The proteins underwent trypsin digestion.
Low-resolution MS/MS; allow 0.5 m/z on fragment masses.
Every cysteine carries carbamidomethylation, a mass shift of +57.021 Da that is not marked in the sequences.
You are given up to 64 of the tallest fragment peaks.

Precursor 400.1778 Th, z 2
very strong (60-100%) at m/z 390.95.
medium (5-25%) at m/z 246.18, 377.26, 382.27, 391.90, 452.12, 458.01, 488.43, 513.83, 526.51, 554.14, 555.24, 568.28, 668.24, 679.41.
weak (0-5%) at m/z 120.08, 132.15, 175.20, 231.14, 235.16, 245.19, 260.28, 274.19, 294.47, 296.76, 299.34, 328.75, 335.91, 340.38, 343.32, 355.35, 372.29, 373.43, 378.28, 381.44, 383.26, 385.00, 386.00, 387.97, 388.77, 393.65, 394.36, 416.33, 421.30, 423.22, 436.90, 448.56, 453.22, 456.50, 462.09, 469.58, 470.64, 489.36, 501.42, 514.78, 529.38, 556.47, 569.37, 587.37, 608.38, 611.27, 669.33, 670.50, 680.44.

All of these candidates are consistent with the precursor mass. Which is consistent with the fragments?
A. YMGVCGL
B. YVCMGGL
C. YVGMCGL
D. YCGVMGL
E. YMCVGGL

(B)

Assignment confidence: 0.85
What each peak is: 132.15 y1, 246.18 y3, 377.26 y4, 423.22 b3, 554.14 b4, 611.27 b5, 668.24 b6, 245.19 b2-H2O, 235.16 a2, 390.95 precursor-H2O^2+, 669.33 b6 13C